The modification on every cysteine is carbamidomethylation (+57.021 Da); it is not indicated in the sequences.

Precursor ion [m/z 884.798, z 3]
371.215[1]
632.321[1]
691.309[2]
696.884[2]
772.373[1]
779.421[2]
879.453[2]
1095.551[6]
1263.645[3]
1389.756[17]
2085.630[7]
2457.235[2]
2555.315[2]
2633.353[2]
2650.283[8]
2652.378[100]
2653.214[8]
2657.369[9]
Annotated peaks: y13 = 1389.756, y15++ = 779.421, y24 = 2555.315, b10 = 1095.551, b12 = 1263.645, precursor = 2652.378
Assignment: PPPLPSQYSQPAPPLSSSSLHIHSK
Chance of being right: 60%
Precursor neutral mass: 2651.372 Da

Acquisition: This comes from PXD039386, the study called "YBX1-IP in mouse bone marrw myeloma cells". Taxon: Mus musculus. The sample: material: bone marrow myeloma cells; treatment: immunoprecipitation with anti-YBX1 antibody; extract: YBX1 immunoprecipitate, in-gel trypsin digest. The protease here was trypsin. The peptide ions were fragmented by CID; the mass spectrometer was Q Exactive HF.